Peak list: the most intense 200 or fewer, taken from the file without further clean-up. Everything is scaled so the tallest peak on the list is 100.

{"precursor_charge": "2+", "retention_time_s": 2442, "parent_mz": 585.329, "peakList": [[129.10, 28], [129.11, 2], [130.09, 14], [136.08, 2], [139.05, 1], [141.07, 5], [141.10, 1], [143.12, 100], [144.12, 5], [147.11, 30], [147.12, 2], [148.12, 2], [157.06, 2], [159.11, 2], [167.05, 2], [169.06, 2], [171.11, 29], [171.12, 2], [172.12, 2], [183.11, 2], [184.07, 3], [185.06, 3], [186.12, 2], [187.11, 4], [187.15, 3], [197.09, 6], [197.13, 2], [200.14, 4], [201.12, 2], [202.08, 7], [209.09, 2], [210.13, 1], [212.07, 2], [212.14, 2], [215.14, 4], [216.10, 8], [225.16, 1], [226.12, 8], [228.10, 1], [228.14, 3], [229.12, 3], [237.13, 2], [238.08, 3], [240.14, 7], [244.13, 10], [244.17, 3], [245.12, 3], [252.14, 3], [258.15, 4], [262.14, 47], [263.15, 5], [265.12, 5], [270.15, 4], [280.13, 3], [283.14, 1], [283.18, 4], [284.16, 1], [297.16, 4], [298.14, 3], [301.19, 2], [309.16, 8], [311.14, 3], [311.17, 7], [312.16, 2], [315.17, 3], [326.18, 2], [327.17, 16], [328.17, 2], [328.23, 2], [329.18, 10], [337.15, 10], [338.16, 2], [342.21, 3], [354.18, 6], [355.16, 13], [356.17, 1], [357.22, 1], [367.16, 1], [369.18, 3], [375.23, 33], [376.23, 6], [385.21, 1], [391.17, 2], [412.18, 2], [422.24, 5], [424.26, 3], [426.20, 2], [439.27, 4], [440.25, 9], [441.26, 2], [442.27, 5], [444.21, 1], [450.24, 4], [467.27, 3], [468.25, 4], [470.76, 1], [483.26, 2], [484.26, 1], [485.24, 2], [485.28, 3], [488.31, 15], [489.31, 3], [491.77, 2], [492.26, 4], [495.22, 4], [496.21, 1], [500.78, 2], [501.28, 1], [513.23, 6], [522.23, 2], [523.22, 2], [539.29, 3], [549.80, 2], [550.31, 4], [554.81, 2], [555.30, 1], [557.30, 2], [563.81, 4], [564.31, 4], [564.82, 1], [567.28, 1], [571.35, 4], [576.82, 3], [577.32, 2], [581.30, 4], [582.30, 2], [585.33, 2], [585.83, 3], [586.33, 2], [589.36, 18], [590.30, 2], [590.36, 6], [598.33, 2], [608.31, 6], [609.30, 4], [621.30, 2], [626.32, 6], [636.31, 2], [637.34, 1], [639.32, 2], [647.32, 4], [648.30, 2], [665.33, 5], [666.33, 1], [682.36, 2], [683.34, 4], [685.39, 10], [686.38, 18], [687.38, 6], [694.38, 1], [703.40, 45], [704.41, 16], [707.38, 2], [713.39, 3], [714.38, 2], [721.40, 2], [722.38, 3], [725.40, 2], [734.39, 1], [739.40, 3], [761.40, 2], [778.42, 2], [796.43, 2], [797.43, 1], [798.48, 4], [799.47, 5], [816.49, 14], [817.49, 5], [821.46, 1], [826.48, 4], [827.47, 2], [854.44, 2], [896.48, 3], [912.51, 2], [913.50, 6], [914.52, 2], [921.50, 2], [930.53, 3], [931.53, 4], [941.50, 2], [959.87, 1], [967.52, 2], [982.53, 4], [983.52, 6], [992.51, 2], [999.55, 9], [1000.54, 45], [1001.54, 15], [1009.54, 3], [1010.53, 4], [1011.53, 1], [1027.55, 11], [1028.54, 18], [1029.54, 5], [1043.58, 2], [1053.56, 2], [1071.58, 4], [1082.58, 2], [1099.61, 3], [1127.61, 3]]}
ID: AVS(-18.01)NINTLLDK (confidence 0.90)
Chemical formula: C51H88N14O17 | Bonds covered: 9 of 10 | Observed mass: 1168.643 Da | Order taken from the database: A1-V2
Assigned peaks: 143.12 = a(2), 262.14 = y(2), 703.40 = y(6), 375.23 = y(3), 147.11 = y(1), 171.11 = b(2), 129.10 = y(1)-H2O, 589.36 = y(5), 686.38 = y(6)-NH3, 704.41 = y(6) iso1, 488.31 = y(4), 130.09 = y(1)-NH3, 816.49 = y(7), 329.18 = internal-INT, 685.39 = y(6)-H2O, 337.15 = b(4)-NH3, 244.13 = y(2)-H2O, 999.55 = y(9), 216.10 = internal-NT, 240.14 = b(3), 311.17 = internal-INT-H2O, 913.50 = y(8)-NH3, 687.38 = y(6)-NH3 iso1, 354.18 = b(4), 590.36 = y(5) iso1, 376.23 = y(3) iso1, 665.33 = b(7)-NH3, 799.47 = y(7)-NH3, 263.15 = y(2) iso1, 144.12 = a(2) iso1, 817.49 = y(7) iso1, 442.27 = internal-INTL, 297.16 = internal-S(-18.01)NI, 200.14 = internal-NI-CO, 581.30 = b(6), 982.53 = y(9)-NH3, 571.35 = y(5)-H2O, 450.24 = b(5)-NH3, 439.27 = a(5), 798.48 = y(7)-H2O, 215.14 = internal-TL, 467.27 = b(5), 245.12 = y(2)-NH3, 187.15 = internal-TL-CO, 184.07 = internal-S(-18.01)N, 489.31 = y(4) iso1, 228.14 = internal-NI, 930.53 = y(8), 342.21 = internal-LLD, 229.12 = internal-LD, 576.82 = precursor-NH3(2+), 197.13 = internal-TL-H2O, 778.42 = b(8)-NH3, 172.12 = b(2) iso1, 682.36 = b(7), 912.51 = y(8)-H2O, 577.32 = precursor-NH3(2+) iso1, 914.52 = y(8)-NH3 iso1, 201.12 = internal-LD-CO, 491.77 = y(9)-NH3(2+), 338.16 = b(4)-NH3 iso1, 326.18 = a(4), 328.23 = internal-TLL, 148.12 = y(1) iso1, 212.14 = a(3), 666.33 = b(7)-NH3 iso1, 357.22 = y(3)-H2O, 283.14 = internal-VS(-18.01)N

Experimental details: The proteins were cleaved with trypsin. MS2 spectra: HCD, acquired on Orbitrap Exploris 480.